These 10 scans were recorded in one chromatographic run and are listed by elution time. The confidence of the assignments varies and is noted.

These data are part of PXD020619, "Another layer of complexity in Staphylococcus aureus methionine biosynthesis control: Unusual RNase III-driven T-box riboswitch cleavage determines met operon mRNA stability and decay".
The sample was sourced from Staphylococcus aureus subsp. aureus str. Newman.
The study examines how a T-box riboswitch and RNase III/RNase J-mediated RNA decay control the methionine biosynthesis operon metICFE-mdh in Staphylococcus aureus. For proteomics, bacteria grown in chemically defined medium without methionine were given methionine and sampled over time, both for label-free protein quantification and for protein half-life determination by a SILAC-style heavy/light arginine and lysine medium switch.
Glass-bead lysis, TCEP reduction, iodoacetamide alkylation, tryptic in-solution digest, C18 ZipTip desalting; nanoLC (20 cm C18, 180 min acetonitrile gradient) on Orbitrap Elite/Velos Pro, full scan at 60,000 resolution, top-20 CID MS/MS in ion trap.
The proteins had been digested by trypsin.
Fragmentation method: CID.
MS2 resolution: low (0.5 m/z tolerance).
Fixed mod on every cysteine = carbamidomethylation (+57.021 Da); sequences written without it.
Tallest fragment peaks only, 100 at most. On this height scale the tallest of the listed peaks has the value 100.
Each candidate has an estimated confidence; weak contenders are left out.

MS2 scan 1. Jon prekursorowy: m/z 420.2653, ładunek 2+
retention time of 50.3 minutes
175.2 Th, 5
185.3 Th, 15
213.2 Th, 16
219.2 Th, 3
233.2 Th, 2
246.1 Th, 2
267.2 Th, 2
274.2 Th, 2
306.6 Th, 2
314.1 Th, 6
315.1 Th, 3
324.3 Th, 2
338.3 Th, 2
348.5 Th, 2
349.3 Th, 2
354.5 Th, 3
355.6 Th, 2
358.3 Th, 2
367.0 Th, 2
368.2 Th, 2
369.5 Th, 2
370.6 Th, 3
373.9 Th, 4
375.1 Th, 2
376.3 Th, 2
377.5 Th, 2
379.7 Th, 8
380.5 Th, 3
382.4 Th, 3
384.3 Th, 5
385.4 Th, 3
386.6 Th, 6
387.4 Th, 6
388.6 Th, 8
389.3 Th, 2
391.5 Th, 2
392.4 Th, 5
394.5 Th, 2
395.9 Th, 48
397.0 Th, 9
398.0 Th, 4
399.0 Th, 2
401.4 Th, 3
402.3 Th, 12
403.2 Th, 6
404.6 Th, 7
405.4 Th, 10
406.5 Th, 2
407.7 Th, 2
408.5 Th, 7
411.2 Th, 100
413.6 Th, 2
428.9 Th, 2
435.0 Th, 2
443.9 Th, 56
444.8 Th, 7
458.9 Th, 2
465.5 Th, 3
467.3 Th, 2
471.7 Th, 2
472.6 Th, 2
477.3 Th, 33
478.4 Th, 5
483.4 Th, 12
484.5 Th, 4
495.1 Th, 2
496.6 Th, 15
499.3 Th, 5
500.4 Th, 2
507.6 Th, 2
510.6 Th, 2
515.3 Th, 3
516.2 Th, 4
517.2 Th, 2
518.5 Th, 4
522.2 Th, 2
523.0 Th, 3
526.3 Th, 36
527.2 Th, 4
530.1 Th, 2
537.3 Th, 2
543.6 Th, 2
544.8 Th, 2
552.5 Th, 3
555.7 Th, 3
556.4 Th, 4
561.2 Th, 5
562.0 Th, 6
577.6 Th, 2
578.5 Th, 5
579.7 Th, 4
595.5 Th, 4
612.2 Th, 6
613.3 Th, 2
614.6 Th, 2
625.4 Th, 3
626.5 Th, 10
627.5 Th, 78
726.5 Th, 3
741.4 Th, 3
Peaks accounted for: 526.3 y4, 627.5 y5 +T, 726.5 y6 +V, 213.2 b2 +LV, 556.4 b5 +TEI, 185.3 y1 or a2, 411.2 precursor-H2O++, 527.2 y4 M+1
Rank 1: LVTEIVR(+10.01)
Certainty: 99%
Lower-ranked matches: none close
Modifications: a heavy SILAC label on R7 | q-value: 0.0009 | From protein: Glutamyl-aminopeptidase (NWMN_2354, A0A0H3KEZ7)

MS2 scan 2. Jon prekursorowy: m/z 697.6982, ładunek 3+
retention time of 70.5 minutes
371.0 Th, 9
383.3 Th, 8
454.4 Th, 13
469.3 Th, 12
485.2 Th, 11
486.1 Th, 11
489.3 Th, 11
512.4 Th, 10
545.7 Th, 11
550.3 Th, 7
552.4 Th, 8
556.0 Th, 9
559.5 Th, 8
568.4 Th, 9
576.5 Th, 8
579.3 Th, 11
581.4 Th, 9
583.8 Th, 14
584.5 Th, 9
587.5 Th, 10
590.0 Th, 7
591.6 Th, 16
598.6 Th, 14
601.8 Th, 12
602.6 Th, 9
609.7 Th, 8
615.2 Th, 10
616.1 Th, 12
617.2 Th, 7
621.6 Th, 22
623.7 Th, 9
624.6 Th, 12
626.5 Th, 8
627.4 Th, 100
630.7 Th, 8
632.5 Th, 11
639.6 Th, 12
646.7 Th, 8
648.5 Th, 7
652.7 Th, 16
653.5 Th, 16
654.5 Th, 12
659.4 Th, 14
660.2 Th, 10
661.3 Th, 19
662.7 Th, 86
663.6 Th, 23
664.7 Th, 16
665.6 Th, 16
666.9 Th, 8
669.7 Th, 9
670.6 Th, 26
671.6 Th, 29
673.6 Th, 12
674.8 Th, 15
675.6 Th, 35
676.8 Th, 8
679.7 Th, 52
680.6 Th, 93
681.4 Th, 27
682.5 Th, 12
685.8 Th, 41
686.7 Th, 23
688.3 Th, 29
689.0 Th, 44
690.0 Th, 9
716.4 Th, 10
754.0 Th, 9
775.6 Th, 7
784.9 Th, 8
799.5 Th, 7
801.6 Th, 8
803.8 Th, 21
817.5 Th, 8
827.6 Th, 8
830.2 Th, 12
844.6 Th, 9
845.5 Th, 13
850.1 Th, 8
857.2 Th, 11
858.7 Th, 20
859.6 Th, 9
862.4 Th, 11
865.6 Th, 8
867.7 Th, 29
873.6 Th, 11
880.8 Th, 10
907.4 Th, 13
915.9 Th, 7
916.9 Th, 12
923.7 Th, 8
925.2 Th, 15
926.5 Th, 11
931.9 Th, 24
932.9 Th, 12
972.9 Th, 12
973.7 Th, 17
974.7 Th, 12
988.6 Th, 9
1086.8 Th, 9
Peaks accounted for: 489.3 y4, 716.4 y6 +NI, 845.5 y7 +Q(+0.98), 485.2 b4, 559.5 b9++, 550.3 b9-H2O++
Rank 1: NNKQFDKEIEQ(+0.98)NIQTLK
Certainty: 50%
Lower-ranked matches: N(+0.98)NKQFDKEIEQNIQTLK (15%); NNKQFDKEIEQNIQTLK at M+1 (10%); NN(+0.98)KQFDKEIEQNIQTLK (10%)

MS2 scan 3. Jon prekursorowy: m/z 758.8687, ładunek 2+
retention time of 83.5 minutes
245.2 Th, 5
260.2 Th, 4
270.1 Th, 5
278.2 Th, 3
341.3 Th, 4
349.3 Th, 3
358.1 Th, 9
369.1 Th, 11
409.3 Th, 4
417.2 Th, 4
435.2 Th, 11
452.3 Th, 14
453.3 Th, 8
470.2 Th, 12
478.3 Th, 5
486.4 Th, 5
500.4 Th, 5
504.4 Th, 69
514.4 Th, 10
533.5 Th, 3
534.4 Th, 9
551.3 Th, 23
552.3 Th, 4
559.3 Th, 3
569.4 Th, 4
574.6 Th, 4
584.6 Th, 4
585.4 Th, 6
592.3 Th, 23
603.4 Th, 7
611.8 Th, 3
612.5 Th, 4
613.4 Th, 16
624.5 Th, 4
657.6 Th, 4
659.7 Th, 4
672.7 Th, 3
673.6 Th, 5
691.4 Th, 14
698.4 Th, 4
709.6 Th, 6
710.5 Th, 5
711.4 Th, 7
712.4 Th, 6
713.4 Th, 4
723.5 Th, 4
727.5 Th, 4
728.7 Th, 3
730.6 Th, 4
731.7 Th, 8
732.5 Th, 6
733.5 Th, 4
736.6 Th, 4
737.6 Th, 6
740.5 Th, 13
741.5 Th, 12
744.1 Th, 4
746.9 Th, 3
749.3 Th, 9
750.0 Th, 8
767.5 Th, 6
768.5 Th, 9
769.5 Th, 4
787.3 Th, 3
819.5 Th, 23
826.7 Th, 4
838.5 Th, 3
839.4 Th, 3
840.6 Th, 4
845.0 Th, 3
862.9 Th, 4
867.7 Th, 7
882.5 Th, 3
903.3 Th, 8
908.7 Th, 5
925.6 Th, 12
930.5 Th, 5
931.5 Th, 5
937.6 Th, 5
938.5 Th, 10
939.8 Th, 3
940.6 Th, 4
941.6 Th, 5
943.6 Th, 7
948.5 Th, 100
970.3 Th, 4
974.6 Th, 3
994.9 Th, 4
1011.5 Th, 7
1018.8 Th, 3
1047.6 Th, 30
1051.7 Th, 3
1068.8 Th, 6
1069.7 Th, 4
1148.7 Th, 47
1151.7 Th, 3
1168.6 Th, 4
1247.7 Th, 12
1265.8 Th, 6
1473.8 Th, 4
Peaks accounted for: 278.2 y2 +MK, 349.3 y3 +A, 478.3 y4 +E, 592.3 y5 +N, 691.4 y6 +V, 819.5 y7 +Q, 948.5 y8 +E, 1047.6 y9 +V, 1148.7 y10 +T, 1247.7 y11 +V, 270.1 b2 +(+26.02)-QD, 369.1 b3 +V, 470.2 b4 +T, 569.4 b5 +V, 698.4 b6 +E, 925.6 b8 +QV, 1168.6 b10 +NE, 260.2 y2-H2O, 930.5 y8-H2O, 452.3 b4-H2O, 551.3 b5-H2O, 341.3 a3, 750.0 precursor-H2O++
Rank 1: (+26.02)-QDVTVEQVNEAMK
Certainty: 85%
Lower-ranked matches: none close
Modifications: an acetaldehyde adduct on the N-terminus | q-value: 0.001

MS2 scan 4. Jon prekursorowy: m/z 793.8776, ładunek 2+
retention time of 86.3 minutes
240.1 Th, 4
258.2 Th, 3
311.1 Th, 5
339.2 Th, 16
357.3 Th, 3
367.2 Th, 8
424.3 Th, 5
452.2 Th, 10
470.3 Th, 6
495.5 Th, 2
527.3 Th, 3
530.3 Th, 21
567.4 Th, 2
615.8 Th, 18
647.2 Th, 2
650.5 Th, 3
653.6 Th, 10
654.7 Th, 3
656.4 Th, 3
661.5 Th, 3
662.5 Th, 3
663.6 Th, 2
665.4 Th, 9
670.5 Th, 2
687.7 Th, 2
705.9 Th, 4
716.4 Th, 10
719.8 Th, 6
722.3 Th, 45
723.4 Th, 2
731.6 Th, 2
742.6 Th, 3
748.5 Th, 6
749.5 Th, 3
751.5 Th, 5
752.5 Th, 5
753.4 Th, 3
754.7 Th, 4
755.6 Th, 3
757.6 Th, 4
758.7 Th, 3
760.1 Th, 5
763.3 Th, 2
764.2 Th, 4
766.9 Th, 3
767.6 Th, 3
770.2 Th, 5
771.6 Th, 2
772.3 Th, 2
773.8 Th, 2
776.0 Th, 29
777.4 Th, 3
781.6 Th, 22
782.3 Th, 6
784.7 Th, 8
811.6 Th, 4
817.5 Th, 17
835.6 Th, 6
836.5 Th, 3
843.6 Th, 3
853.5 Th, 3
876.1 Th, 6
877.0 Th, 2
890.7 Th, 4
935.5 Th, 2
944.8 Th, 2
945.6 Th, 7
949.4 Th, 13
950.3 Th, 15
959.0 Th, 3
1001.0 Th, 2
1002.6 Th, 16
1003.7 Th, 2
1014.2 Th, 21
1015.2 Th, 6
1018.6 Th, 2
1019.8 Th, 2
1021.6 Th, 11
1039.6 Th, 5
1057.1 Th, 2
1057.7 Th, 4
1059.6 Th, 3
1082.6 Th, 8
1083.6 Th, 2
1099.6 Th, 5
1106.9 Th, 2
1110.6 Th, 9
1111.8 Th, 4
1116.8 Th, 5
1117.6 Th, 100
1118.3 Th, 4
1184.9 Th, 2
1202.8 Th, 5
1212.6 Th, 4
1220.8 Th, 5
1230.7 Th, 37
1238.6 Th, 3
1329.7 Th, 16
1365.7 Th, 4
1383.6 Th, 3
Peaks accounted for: 367.2 y3 +YGK, 530.3 y4 +Y, 716.4 y5 +W, 817.5 y6 +T, 945.6 y7 +Q, 1002.6 y8 +G, 1117.6 y9 +N(+0.98), 1230.7 y10 +I, 615.8 y10++, 1329.7 y11 +V, 665.4 y11++, 258.2 b2 +EQ, 357.3 b3 +V, 470.3 b4 +I, 1383.6 b11, 1099.6 y9-H2O, 1212.6 y10-H2O, 240.1 b2-H2O, 339.2 b3-H2O, 452.2 b4-H2O, 567.4 b5-H2O, 853.5 b8-H2O, 1039.6 b9-H2O, 1365.7 b11-H2O, 1003.7 y8 M+1
Rank 1: EQVIN(+0.98)GQTWYYGK
Certainty: 99%
Lower-ranked matches: none close
Modifications: deamidation on N5 | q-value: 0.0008

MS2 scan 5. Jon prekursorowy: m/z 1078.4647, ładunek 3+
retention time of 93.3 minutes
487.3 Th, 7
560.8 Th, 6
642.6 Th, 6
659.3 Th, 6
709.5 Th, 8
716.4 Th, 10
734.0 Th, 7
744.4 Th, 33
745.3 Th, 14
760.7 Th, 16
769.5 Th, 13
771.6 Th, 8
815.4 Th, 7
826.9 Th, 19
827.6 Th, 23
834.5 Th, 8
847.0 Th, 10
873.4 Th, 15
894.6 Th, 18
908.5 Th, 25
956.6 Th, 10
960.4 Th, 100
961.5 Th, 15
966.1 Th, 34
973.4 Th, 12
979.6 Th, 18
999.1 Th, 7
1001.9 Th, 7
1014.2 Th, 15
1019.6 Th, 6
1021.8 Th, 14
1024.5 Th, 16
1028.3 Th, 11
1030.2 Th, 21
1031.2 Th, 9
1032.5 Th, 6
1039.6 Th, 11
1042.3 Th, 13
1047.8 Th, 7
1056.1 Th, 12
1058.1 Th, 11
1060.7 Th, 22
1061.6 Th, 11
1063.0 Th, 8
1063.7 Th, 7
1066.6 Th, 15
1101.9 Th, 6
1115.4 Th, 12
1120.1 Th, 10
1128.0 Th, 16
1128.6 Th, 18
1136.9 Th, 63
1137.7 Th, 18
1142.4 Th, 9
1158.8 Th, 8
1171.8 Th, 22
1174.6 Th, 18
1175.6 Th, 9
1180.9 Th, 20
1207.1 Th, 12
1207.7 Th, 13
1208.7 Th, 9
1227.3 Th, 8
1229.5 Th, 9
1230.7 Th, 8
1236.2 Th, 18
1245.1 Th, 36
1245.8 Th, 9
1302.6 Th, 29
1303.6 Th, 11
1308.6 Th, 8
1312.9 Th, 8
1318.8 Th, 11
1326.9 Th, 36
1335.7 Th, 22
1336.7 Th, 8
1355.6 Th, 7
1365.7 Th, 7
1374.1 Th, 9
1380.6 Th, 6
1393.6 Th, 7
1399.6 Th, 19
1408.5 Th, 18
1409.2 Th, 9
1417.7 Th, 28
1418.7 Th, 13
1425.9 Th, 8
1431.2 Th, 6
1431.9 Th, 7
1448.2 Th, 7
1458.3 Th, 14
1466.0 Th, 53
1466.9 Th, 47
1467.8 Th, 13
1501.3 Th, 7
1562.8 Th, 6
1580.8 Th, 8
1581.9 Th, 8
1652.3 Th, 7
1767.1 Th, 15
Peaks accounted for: 873.4 y6, 960.4 y7 +S, 1174.6 y9 +TI, 1302.6 y10 +Q, 1417.7 y11 +D, 709.5 y11++, 1580.8 y12 +Y, 1431.2 y23++, 487.3 b4, 973.4 b8, 1207.7 b10 +YA, 1335.7 b11 +Q, 734.0 b12++ +M, 769.5 b13++ +A, 826.9 b14++ +D, 908.5 b15++ +Y, 966.1 b16++ +D, 1030.2 b17++ +Q, 1136.9 b19++ +TI, 1180.9 b20++ +S, 1326.9 b22++ +EY, 1408.5 b23++ +Y, 1466.0 b24++ +D, 1562.8 y12-H2O, 1171.8 b20-H2O++, 744.4 y5 or b6, 1236.2 b21-H2O++ or y20-H2O++, 1245.1 y20++ or b21++, 961.5 y7 M+1, 1175.6 y9 M+1, 1208.7 b10 M+1, 1303.6 y10 M+1, 1336.7 b11 M+1, 1418.7 y11 M+1, 1581.9 y12 M+1
Rank 1: YHADKETQYAQMADYDQTISEYYDQR at M+1
Certainty: 70%
Lower-ranked matches: YHADKETQYAQ(+0.98)MADYDQTISEYYDQR (10%); YHADKETQYAQMADYDQ(+0.98)TISEYYDQR (10%)
From protein: NADPH-dependent oxidoreductase (nfrA, Q99WJ6)

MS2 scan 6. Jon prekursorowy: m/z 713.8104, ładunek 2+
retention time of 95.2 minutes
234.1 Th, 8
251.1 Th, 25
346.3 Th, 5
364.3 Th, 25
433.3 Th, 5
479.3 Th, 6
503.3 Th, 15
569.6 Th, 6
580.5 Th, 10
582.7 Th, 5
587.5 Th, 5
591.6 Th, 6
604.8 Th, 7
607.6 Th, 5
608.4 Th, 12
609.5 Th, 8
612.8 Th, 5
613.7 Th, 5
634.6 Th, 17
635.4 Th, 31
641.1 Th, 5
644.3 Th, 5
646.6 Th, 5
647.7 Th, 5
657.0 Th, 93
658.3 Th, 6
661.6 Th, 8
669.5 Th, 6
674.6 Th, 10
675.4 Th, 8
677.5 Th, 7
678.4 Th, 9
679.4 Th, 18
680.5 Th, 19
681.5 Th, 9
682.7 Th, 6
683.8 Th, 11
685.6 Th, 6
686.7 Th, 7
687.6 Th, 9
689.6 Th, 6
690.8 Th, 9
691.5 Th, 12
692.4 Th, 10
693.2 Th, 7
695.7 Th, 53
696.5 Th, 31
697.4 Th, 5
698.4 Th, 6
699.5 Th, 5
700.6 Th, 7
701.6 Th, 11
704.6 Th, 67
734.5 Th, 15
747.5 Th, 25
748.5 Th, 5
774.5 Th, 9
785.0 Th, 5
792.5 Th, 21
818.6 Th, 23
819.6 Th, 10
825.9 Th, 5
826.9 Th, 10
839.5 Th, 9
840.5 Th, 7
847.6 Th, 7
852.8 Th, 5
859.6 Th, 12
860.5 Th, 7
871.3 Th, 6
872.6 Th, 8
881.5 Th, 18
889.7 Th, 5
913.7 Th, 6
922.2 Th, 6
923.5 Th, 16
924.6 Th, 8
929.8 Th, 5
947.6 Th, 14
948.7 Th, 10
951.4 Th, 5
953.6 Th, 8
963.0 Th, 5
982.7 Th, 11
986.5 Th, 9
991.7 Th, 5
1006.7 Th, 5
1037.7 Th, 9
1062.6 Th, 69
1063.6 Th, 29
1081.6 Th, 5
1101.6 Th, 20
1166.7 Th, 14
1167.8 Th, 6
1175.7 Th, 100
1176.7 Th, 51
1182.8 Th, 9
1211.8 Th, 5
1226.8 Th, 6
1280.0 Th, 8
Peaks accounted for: 433.3 y3 +EER, 580.5 y4 +F, 872.6 y6 +YE, 986.5 y7 +N, 1101.6 y8 +D, 704.6 precursor-H2O++
Rank 1: (+26.02)-DALDNYEFEER
Certainty: 35%
Lower-ranked matches: none close

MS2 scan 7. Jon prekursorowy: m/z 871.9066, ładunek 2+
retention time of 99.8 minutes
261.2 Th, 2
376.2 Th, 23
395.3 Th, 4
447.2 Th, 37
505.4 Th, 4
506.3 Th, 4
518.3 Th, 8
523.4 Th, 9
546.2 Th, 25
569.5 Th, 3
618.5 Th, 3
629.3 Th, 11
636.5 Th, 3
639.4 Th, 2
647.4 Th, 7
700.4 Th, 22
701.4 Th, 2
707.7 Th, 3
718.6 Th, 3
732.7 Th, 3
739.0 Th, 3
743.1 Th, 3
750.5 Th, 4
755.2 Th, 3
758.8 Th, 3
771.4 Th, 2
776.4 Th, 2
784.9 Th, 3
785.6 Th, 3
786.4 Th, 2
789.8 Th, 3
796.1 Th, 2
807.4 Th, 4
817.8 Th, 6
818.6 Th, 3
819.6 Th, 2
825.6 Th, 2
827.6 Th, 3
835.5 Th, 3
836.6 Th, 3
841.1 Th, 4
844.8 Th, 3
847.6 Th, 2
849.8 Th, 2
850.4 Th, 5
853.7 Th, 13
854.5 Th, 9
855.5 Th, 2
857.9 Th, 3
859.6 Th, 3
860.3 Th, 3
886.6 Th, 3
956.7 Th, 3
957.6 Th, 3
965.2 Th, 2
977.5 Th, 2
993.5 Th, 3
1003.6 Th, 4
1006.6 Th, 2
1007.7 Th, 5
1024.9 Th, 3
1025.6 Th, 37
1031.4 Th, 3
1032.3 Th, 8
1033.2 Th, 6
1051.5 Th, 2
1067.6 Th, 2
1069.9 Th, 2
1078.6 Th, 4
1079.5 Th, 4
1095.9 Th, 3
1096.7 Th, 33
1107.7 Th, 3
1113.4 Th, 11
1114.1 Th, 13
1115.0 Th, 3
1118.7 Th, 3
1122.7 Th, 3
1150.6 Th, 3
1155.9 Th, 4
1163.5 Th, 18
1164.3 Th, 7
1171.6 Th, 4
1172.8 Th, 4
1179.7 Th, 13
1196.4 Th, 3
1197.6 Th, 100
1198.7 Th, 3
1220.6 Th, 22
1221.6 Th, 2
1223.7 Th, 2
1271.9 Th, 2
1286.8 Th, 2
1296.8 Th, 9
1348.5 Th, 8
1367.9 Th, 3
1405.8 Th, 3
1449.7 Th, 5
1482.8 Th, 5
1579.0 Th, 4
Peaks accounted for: 395.3 y3 +TFK, 523.4 y4 +Q, 636.5 y5 +I, 750.5 y6 +N, 1025.6 y8 +CD, 1096.7 y9 +A, 1197.6 y10 +T, 1296.8 y11 +V, 1482.8 y13 +DA, 261.2 b2 +(+26.02)-YA, 376.2 b3 +D, 447.2 b4 +A, 546.2 b5 +V, 647.4 b6 +T, 718.6 b7 +A, 993.5 b9 +CD, 1107.7 b10 +N, 1220.6 b11 +I, 1348.5 b12 +Q, 1449.7 b13 +T, 505.4 y4-H2O, 618.5 y5-H2O, 847.6 y7-H2O, 1078.6 y9-H2O, 1179.7 y10-H2O, 629.3 b6-H2O, 700.4 b7-H2O, 518.3 a5, 701.4 b7-H2O M+1, 1198.7 y10 M+1, 1221.6 b11 M+1
Rank 1: (+26.02)-YADAVTACDNIQTFK
Certainty: 90%
Lower-ranked matches: none close
Modifications: an acetaldehyde adduct on the N-terminus | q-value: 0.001

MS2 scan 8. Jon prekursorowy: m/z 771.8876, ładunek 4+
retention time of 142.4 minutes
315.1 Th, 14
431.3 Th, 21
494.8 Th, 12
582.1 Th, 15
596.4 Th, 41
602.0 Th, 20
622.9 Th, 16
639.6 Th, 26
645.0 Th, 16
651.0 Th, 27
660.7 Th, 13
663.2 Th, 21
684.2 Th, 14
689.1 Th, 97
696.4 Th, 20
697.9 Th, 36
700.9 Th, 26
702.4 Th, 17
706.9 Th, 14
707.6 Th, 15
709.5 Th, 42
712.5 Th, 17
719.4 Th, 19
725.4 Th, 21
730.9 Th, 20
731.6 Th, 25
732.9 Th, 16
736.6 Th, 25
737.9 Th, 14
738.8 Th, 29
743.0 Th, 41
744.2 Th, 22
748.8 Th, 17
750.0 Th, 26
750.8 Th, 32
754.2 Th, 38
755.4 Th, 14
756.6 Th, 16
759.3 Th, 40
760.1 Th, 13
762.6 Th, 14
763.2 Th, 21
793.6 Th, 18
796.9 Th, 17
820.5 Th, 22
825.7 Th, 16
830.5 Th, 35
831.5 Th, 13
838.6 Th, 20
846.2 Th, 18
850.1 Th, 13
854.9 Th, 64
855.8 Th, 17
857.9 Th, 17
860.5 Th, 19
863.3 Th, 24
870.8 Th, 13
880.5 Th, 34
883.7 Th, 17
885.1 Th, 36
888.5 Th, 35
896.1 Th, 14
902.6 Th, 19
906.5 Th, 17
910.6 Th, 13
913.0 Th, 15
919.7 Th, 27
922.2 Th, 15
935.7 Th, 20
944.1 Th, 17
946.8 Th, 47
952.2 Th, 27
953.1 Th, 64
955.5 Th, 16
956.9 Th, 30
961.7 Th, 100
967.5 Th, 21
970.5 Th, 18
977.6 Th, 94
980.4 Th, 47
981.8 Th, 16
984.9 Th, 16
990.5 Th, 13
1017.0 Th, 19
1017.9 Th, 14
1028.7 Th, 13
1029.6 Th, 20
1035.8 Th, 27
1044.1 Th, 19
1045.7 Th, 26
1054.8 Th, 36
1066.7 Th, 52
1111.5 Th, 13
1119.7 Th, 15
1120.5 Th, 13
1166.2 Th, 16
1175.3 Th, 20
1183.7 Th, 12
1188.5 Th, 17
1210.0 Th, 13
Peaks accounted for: 596.4 y5, 709.5 y6 +L, 838.6 y7 +E, 748.8 y12++, 854.9 y14++ +VN, 961.7 y16++ +NV, 1054.8 y17++ +W, 759.3 b6, 830.5 b7 +A, 977.6 b8 +F, 639.6 b10++ +WN, 689.1 b11++ +V, 738.8 b12++ +V, 888.5 b14++ +NW, 953.1 b15++ +E, 1017.0 b16++ +K, 1066.7 b17++ +V, 885.1 b21+++, 946.8 b23+++ +NA, 980.4 b24+++ +T, 760.1 b6 M+1, 831.5 b7 M+1
Rank 1: RPDYINAFWNVVNWEKVN(+0.98)ELYNATK
Certainty: 85%
Lower-ranked matches: none close
Modifications: deamidation on N18 | From protein: superoxide dismutase (sodA_2, A0A9P2YVB5)

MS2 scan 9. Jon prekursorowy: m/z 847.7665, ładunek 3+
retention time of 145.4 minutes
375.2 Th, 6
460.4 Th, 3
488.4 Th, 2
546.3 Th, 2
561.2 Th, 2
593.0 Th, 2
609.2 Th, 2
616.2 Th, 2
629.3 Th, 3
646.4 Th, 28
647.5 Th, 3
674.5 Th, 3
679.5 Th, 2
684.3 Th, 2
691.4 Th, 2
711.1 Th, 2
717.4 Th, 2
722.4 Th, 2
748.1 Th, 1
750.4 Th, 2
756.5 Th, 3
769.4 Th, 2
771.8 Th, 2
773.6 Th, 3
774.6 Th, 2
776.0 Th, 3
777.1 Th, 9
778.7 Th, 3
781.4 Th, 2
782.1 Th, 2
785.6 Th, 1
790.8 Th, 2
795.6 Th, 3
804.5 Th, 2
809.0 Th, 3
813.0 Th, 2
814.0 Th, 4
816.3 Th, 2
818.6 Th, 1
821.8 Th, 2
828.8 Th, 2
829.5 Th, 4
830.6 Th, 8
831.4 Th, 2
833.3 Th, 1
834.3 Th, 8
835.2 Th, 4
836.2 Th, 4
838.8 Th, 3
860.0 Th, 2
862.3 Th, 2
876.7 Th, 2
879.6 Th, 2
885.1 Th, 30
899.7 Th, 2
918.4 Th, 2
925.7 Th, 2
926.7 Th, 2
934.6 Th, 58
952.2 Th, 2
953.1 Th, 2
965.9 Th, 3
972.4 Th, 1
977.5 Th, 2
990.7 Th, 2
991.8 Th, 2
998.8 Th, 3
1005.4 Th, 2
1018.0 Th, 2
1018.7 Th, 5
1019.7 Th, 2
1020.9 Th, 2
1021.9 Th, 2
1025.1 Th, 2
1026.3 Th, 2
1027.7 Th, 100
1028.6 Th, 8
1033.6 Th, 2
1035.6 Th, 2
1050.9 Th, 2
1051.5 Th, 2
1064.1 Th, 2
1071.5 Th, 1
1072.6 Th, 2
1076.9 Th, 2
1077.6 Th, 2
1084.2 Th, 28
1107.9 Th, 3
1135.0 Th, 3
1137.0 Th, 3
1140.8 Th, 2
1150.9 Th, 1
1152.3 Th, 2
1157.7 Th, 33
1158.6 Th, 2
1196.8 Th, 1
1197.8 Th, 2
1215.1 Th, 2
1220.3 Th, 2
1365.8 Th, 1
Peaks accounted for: 777.1 y12++, 885.1 y14++ +TD, 934.6 y15++ +V, 1027.7 y16++ +W, 1084.2 y17++ +L, 1157.7 y18++ +F, 488.4 b4, 674.5 b5 +W, 773.6 b6 +V, 756.5 b6-NH3, 646.4 a5
Rank 1: LNFLWVTDWPLLEYDEDAK(+8.01)R(+10.01)
Certainty: 90%
Lower-ranked matches: none close
Modifications: a heavy SILAC label on K19 and a heavy SILAC label on R20 | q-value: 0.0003 | From protein: Aspartate--tRNA ligase (aspS, A6QHH2)

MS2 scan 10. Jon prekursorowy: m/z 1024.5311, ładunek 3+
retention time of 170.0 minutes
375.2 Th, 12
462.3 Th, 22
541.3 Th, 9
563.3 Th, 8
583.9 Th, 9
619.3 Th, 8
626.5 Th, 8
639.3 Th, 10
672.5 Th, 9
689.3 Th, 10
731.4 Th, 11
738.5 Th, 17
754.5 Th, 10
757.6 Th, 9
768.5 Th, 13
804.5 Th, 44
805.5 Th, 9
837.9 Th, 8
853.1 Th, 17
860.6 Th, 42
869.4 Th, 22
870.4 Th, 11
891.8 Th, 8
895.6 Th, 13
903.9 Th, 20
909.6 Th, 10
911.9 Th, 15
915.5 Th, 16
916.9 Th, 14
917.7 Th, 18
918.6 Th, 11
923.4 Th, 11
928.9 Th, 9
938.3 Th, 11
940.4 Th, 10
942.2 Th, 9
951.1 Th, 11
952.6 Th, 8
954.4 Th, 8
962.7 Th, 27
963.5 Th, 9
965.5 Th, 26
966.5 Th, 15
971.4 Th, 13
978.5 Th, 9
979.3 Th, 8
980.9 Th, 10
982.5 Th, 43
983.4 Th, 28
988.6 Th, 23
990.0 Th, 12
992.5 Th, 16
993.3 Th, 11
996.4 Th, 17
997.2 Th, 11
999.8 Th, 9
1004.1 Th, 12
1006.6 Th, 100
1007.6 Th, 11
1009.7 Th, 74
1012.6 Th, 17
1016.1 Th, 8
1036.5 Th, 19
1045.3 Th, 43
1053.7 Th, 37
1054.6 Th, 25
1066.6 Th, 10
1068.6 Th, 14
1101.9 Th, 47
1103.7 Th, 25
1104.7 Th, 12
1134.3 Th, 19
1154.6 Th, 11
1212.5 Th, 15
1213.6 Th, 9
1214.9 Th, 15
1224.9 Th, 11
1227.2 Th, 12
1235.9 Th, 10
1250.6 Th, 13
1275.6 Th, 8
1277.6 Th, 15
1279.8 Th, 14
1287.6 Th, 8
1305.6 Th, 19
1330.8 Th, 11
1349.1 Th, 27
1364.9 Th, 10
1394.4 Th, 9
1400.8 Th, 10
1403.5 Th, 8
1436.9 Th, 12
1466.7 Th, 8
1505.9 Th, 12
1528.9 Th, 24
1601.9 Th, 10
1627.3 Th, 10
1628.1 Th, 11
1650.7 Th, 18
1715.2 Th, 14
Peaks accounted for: 375.2 y3 +IDK, 462.3 y4 +S, 689.3 y6 +QV, 804.5 y7 +D, 917.7 y8 +L, 1103.7 y10 +SV, 1250.6 y11 +F, 1436.9 y13 +GE, 1009.7 y18++, 1045.3 y19++ +A, 1101.9 y20++ +I, 869.4 b8, 982.5 b9 +I, 1053.7 b10 +A, 1505.9 b14, 1134.3 b21++, 1305.6 b24++ +DQV, 1349.1 b25++ +S, 1279.8 y23++ or b12, 805.5 y7 M+1, 870.4 b8 M+1, 918.6 y8 M+1, 983.4 b9 M+1, 1054.6 b10 M+1, 1104.7 y10 M+1
Rank 1: AVENVNEIIAPEIIEGEFSVLDQVSIDK at M+1
Certainty: 35%
Lower-ranked matches: AVEN(+0.98)VNEIIAPEIIEGEFSVLDQVSIDK (25%); AVENVN(+0.98)EIIAPEIIEGEFSVLDQVSIDK (15%)